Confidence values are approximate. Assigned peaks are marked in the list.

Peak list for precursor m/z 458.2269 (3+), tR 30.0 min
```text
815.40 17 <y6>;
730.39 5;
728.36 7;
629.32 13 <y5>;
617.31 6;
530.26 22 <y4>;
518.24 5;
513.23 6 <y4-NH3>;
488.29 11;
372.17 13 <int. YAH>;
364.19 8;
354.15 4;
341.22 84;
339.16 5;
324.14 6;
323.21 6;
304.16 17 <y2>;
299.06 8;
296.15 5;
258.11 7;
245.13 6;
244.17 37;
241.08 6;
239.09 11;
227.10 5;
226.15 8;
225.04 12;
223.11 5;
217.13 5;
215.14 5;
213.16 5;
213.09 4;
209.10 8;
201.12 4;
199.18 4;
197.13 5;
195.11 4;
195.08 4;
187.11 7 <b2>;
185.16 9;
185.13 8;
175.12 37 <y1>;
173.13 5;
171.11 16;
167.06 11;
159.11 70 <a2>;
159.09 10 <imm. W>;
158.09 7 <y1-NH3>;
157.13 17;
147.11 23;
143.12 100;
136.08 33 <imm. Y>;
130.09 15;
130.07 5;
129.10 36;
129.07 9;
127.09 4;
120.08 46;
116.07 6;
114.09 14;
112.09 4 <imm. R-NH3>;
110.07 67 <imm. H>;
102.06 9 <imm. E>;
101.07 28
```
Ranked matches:
- SVYAHWVPEER, 99%
Chemical formula: C63H89N17O18
Calculated mass: 1371.6571 Da
Precursor error: +1.3 ppm
Matched intensity: 34%
Bonds covered: 6 of 10

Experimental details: The digest was prepared with trypsin. Precursor fragmentation: HCD.